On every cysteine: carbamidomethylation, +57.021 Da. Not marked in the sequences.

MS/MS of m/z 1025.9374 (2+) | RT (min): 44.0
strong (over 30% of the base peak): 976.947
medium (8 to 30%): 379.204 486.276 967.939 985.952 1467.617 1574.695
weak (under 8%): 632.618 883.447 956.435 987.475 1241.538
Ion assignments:
ion	m/z
y3	379.20
b4-H3PO4	486.28
p-H3PO4++	976.95
y12	1241.54
y14	1467.62
b15-H3PO4	1574.70
What it could be:
* RFS[Phospho]IPESGQGGTEMDGFR, probability 0.60
* something unlisted, probability 0.40
Neutral mass: 2049.860 Da

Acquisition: In terms of species, the sample is from Homo sapiens. Experimental condition: strain: MV4-11; material: acute myeloid leukaemia cell line cells; health: acute myeloid leukaemia; treatment: cytarabine; dose: 2 µM; time: 2 h; extract: phosphopeptide enrichment (TiO2). Proteins were digested with trypsin. Note that the instrument was Q Exactive.